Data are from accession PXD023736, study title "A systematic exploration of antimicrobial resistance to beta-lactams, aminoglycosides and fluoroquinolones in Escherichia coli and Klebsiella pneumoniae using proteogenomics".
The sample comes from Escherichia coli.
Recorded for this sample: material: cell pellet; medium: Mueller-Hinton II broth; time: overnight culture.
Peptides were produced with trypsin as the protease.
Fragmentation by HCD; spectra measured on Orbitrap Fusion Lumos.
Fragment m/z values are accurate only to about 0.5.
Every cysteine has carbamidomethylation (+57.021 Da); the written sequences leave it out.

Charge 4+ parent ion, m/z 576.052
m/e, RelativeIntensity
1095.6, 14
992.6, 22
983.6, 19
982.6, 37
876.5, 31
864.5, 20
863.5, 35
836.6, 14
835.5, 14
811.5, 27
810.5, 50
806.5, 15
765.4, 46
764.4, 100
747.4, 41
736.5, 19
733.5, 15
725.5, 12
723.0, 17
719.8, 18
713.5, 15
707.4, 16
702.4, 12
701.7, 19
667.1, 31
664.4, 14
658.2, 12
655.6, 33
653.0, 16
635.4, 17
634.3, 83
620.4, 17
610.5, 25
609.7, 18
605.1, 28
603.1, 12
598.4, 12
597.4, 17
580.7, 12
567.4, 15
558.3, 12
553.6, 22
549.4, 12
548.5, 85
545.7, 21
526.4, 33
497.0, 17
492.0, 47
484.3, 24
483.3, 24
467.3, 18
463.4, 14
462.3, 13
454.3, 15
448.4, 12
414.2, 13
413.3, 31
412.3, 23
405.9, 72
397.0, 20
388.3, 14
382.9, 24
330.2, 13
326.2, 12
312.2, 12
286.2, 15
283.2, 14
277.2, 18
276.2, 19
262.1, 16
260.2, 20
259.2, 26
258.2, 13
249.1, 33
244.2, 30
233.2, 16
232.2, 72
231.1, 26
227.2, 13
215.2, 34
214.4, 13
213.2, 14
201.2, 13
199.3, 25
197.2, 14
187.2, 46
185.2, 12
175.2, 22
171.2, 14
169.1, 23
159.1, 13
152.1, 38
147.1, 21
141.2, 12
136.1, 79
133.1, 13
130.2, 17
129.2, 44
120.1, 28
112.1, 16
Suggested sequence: YFRPAEVETLLGDPTKAHEK
Confidence in the match: almost certain, 99%
Molecular formula: C104H161N27O32; Bonds covered: 13 of 19; Species: Escherichia coli; Observed mass: 2300.179 Da
Peak assignments:
| m/z | ion |
|---|---|
| 147.1 | y1 |
| 276.2 | y2 |
| 413.3 | y3 |
| 484.3 | y4 |
| 713.5 | y6 |
| 810.5 | y7 |
| 405.9 | y7^2 |
| 982.6 | y9 |
| 492.0 | y9^2 |
| 1095.6 | y10 |
| 548.5 | y10^2 |
| 605.1 | y11^2 |
| 655.6 | y12^2 |
| 467.3 | b3 |
| 764.4 | b6 |
| 382.9 | b6^2 |
| 863.5 | b7 |
| 992.6 | b8 |
| 497.0 | b8^2 |
| 129.2 | y1-18 |
| 258.2 | y2-18 |
| 259.2 | y2-17 |
| 747.4 | b6-17 |
| 736.5 | a6 |
| 835.5 | a7 |
| 120.1 | imm F |
| 136.1 | imm Y |
| 765.4 | b6 13C |
| 811.5 | y7 13C |
| 864.5 | b7 13C |
| 983.6 | y9 13C |